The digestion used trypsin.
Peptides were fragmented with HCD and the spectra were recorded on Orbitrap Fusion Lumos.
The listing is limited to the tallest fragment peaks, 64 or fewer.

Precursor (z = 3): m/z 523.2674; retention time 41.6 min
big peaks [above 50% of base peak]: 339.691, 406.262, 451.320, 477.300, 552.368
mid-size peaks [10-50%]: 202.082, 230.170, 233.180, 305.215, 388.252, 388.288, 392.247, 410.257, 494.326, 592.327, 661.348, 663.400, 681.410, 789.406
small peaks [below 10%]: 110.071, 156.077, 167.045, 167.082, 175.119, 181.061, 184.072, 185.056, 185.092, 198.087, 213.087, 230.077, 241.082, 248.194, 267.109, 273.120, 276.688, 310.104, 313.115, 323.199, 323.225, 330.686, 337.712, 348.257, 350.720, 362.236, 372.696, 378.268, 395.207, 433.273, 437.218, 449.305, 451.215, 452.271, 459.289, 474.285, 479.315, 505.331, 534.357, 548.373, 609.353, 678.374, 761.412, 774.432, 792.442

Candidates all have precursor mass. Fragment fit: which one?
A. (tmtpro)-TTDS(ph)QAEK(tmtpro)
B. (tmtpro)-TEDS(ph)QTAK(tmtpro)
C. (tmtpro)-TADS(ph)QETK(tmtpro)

Answer: C

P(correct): 0.99
Labelled peaks:
451.320	y1
552.368	y2
276.688	y2^2
681.410	y3
406.262	b1
477.300	b2
592.327	b3
534.357	y2-18
663.400	y3-18
792.442	y4-17
459.289	b2-18
661.348	b4-98
789.406	b5-98
378.268	a1
449.305	a2
305.215	cleaved tag